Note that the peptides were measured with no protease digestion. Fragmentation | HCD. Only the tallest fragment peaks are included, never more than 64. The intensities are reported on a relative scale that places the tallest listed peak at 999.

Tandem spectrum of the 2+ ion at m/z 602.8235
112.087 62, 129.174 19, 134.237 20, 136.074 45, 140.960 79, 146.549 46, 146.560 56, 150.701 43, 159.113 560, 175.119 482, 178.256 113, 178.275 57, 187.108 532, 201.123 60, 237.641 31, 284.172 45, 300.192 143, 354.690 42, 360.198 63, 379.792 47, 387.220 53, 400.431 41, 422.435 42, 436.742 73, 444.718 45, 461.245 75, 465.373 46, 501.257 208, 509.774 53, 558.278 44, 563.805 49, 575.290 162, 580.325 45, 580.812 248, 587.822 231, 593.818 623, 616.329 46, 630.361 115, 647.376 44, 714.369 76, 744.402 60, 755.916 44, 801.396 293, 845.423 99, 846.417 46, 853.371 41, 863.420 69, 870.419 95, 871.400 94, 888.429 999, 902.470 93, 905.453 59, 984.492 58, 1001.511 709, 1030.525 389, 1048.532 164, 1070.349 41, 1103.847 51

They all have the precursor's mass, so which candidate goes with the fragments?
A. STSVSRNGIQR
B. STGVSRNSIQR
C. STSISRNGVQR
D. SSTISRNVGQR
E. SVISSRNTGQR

Chosen: E (SVISSRNTGQR). How many b and y ions match? 3 for A, 4 for B, 3 for C, 4 for D and 13 for E.

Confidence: 0.99
Fragment annotation: 175.12 = y1, 360.20 = y3, 461.25 = y4, 575.29 = y5, 905.45 = y8, 509.77 = y9(2+), 187.11 = b2, 300.19 = b3, 387.22 = b4, 630.36 = b6, 744.40 = b7, 902.47 = b9, 1030.53 = b10, 714.37 = y6-NH3, 801.40 = y7-NH3, 888.43 = y8-NH3, 444.72 = y8-NH3(2+), 1001.51 = y9-NH3, 501.26 = y9-NH3(2+), 159.11 = a2, 593.82 = precursor-H2O(2+), 201.12 = internal IS, 112.09 = immonium R-NH3